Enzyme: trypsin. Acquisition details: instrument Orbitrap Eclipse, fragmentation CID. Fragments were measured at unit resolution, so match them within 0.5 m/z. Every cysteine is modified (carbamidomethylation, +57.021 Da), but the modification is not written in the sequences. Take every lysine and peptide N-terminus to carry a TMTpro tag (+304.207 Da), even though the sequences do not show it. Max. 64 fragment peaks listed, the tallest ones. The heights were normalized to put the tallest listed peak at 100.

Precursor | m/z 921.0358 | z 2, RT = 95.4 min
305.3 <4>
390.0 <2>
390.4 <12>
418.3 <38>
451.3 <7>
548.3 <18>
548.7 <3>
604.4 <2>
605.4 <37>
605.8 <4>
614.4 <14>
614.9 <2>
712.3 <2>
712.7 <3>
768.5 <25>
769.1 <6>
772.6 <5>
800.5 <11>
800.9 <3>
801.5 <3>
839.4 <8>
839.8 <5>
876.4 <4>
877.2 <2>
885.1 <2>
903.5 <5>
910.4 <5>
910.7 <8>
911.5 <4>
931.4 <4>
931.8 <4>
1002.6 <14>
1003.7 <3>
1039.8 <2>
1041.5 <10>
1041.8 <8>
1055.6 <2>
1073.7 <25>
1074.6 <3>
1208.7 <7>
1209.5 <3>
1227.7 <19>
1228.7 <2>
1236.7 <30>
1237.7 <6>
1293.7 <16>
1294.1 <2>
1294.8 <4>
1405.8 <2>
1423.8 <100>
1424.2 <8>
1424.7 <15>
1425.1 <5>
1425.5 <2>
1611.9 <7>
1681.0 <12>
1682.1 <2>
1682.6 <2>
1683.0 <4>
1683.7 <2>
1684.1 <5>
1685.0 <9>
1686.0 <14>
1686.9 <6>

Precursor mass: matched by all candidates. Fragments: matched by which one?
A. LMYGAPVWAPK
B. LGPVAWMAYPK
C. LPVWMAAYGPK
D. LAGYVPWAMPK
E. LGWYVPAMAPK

Candidate C. Number of matched b and y ions: 7 for A, 6 for B, 18 for C, 6 for D and 6 for E.

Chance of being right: 0.99
Peak labels:
m/z 390.4: a1
m/z 418.3: b1
m/z 451.3: y1
m/z 548.3: y2
m/z 605.4: y3
m/z 614.4: b3
m/z 768.5: y4
m/z 772.6: a4
m/z 800.5: b4
m/z 839.4: y5
m/z 903.5: a5
m/z 910.4: y6
m/z 931.4: b5
m/z 1002.6: b6
m/z 1003.7: b6 iso1
m/z 1041.5: y7
m/z 1055.6: b7-H2O
m/z 1073.7: b7
m/z 1074.6: b7 iso1
m/z 1208.7: a8
m/z 1227.7: y8
m/z 1228.7: y8 iso1
m/z 1236.7: b8
m/z 1237.7: b8 iso1
m/z 1293.7: b9
m/z 1405.8: y10-H2O
m/z 1423.8: y10